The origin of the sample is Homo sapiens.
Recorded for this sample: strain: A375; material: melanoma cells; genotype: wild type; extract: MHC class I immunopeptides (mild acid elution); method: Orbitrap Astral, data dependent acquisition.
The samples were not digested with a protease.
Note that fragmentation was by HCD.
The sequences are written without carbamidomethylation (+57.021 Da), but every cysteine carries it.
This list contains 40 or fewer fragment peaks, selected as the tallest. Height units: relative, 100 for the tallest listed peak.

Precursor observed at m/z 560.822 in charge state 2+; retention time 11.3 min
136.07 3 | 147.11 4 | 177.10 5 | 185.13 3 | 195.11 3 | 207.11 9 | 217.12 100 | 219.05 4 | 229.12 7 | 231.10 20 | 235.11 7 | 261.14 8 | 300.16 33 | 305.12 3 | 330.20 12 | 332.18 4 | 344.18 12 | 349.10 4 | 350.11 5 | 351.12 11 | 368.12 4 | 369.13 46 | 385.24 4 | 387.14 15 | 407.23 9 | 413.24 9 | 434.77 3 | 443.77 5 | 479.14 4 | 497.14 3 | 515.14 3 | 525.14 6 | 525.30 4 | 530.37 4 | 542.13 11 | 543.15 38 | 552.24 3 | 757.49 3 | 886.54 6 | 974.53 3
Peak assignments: 147.11 = y1 +K, 530.37 = y5, 757.49 = y7 +QV, 886.54 = y8 +E, 443.77 = y8++, 525.30 = y9++ +Y, 235.11 = b2 +AY, 974.53 = b9, 434.77 = y8-H2O++, 207.11 = a2, 136.07 = Y immonium
Proposed peptide: AYEQVAKALK
Match probability: 0.90
Mods: none | Formula: C51H85N13O15 | Intensity explained: 12% | Backbone bonds with an ion: 5 of 9 | Source protein: Chloride intracellular channel protein 1 (CLIC1, O00299) | Species: Homo sapiens | Order taken from the database: Q4-V5, A6-L9